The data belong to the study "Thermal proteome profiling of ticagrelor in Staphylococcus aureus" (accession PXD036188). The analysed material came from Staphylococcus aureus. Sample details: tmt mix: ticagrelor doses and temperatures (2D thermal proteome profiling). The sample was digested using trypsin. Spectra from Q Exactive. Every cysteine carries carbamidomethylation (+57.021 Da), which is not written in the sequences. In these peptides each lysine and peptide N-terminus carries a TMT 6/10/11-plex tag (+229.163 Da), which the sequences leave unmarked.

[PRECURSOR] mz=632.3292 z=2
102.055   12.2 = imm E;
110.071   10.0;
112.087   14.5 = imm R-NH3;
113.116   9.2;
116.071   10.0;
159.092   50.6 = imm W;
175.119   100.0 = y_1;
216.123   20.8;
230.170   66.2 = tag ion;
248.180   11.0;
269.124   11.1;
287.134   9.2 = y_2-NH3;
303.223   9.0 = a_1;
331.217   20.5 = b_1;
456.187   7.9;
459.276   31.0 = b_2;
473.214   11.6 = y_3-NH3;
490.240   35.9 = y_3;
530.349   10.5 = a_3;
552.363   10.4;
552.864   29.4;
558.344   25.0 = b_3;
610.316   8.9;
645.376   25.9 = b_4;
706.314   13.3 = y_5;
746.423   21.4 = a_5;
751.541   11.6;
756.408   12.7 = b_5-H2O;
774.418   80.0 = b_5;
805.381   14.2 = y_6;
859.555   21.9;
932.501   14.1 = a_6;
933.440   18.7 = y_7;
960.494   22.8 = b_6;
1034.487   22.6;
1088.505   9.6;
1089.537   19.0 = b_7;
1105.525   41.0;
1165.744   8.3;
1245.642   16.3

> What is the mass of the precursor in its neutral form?
Subtract 1.00728 from the m/z and multiply the result by 2: 1262.644 Da.

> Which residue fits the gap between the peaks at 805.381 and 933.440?
The gap amounts to 128.059; the matching residue is glutamine (Q) at residue mass 128.059.

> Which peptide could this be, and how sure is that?
TQVSEWER (confident)

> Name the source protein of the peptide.
Glutamine synthetase (glnA, P0A040), residues 432 to 439; it is shared, with other genes numbering 3.

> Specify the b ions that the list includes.
b1, b2, b3, b4, b5, b6 and b7.

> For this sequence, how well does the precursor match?
By calculation the m/z is 632.3302, which means an error of -1.5 ppm.

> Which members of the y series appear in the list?
y1, y3, y5, y6 and y7.